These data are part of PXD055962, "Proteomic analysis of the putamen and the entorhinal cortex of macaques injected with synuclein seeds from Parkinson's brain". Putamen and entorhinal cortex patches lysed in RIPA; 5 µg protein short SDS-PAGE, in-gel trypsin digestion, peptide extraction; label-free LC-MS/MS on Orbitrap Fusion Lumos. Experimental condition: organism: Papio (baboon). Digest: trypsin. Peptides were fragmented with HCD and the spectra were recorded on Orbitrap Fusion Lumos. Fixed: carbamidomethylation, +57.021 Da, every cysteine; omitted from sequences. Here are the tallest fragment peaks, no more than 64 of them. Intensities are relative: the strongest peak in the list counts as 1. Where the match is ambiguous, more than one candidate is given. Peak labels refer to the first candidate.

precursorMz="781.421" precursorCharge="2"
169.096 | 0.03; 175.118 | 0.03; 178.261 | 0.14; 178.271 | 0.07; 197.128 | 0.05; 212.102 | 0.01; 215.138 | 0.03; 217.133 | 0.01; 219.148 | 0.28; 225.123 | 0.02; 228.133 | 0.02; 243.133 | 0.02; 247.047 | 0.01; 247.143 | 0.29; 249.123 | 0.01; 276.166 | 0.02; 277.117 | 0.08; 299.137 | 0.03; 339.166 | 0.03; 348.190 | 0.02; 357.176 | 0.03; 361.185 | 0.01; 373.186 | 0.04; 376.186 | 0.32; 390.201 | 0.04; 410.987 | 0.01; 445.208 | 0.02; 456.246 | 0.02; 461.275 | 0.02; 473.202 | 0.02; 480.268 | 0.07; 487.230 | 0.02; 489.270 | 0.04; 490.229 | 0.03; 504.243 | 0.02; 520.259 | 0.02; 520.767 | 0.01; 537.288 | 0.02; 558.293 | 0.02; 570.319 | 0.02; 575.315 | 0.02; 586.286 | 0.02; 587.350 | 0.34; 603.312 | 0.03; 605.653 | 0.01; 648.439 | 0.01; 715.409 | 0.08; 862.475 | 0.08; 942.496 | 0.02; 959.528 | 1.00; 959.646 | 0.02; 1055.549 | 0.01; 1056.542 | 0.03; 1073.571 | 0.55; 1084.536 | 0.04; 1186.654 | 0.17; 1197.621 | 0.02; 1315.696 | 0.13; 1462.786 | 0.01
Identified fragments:
175.12 → y1
197.13 → int. LT-H2O
212.10 → int. NP
215.14 → int. LT
219.15 → a2
225.12 → int. EI-H2O
228.13 → int. IN
243.13 → int. EI
247.14 → b2
249.12 → int. FE-CO
276.17 → y2
277.12 → int. FE
339.17 → int. EIN-H2O
348.19 → a3
357.18 → int. EIN
373.19 → int. PFQ
376.19 → b3
390.20 → int. FEI
461.28 → a4
480.27 → y8^2+
487.23 → int. NPFQ
489.27 → b4
504.24 → int. FEIN
537.29 → y9^2+
570.32 → y5-NH3
575.32 → a5
586.29 → b5-NH3
587.35 → y5
603.31 → b5
715.41 → y6
862.48 → y7
942.50 → y8-NH3
959.53 → y8
1056.54 → y9-NH3
1073.57 → y9
1186.65 → y10
1315.70 → y11
Match: VFEINPFQPLTTR [confident]
Elemental formula: C73H112N18O20 | Calculated mass: 1560.8300 Da | Explained intensity: 88% | Backbone bonds with an ion: 9 of 12 | Protein match: NADH dehydrogenase [ubiquinone] 1 alpha subcomplex subunit 9, mitochondrial (NDUFA9, A0A096MT44) | Position in protein: 304-316 | Observed mass: 1560.827 Da